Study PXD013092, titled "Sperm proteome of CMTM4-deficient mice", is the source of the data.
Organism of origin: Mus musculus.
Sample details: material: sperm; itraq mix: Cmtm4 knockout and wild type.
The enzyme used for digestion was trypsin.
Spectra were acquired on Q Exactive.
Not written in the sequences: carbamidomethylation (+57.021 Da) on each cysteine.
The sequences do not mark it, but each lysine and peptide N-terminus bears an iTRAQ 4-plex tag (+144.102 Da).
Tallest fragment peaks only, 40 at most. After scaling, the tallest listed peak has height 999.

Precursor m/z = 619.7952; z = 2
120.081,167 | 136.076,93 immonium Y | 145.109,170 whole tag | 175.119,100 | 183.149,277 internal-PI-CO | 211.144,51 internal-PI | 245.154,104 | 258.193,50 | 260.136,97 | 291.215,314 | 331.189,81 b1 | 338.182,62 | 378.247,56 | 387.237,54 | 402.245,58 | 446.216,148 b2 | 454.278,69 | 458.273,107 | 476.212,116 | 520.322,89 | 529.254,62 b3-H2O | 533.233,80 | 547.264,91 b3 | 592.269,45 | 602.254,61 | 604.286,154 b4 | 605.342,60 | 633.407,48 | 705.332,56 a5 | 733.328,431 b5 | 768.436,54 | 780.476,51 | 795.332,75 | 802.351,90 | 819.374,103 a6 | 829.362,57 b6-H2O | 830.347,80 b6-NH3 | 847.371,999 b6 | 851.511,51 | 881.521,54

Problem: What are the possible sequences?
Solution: WDTGENPIY [confident]

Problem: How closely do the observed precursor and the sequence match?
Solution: The calculated m/z comes out at 619.7941, for an error of +1.7 ppm.

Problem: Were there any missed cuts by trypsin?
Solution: No site was missed.